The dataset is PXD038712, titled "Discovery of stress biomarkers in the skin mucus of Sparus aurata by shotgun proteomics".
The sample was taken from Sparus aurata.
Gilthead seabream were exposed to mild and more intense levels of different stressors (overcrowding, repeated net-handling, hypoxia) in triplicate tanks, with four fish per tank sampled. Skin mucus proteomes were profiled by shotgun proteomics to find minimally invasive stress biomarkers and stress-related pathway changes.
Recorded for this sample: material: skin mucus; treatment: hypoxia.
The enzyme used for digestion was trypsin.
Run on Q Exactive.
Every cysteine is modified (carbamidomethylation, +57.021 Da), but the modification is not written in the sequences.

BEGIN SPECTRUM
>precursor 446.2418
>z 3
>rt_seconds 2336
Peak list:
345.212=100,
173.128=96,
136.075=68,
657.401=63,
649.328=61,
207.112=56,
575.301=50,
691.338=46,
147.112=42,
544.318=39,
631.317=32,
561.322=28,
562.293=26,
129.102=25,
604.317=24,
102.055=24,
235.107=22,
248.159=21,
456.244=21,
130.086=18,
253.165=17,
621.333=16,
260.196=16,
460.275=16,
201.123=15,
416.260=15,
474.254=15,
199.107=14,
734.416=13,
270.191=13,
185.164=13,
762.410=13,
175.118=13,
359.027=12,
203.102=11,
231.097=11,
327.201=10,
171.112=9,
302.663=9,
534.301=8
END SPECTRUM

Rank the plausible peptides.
{"IRYESLTEPTK": "99%"}

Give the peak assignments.
ion	m/z
y3	345.212
int. SL-CO	173.128
Imm-Y	136.075
b5	649.328
y5	575.301
y1	147.112
b5-H2O	631.317
b4	562.293
y1-H2O	129.102
Imm-E	102.055
y2	248.159
y4-H2O	456.244
y1-NH3	130.086
b2-NH3	253.165
a5	621.333
int. SL	201.123
y4	474.254
int. PT	199.107
a6	734.416
b2	270.191
b6	762.410
int. TE-CO	203.102
int. TE	231.097
y3-H2O	327.201
int. PT-CO	171.112
a4	534.301

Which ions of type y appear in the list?
y1, y2, y3, y4 and y5.

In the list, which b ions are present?
b2, b4, b5 and b6.

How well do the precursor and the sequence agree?
The theoretical value, m/z 446.2418, yields a relative error of +0.1 ppm.

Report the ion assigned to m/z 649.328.
That peak, m/z 649.328, is b5: the first 5 residues (IRYES), charge 1+.